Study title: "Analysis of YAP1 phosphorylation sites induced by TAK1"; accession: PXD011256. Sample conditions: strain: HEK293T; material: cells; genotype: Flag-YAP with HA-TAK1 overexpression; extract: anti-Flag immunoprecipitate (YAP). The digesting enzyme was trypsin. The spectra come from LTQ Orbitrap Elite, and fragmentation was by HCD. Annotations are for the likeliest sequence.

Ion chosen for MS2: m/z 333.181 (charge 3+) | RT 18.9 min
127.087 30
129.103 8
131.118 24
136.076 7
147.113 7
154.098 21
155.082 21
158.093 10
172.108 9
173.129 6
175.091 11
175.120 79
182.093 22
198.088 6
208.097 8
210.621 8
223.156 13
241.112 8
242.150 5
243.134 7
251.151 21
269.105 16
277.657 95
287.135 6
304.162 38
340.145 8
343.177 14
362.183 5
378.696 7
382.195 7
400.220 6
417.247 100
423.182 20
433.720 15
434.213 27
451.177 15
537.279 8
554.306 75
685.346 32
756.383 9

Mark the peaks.
175.120: y1, 304.162: y2, 417.247: y3, 554.306: y4, 277.657: y4 2+, 685.346: y5, 343.177: y5 2+, 756.383: y6, 378.696: y6 2+, 242.150: b2, 158.093: y1-NH3, 287.135: y2-NH3, 400.220: y3-NH3, 537.279: y4-NH3, 433.720: y7-H2O 2+, 434.213: y7-NH3 2+, 223.156: internal-HL-CO, 241.112: internal-MH-CO, 243.134: internal-LE, 251.151: internal-HL, 269.105: internal-MH, 340.145: internal-AMH, 382.195: internal-MHL

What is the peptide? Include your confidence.
LQAMHLER (very high)

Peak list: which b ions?
b2.

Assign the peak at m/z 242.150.
For m/z 242.150, the assignment is b2: the first 2 residues (LQ), charge 1+.

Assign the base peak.
The ion y3 gives the peak at m/z 417.247; it corresponds to the last 3 residues (LER), charge 1+.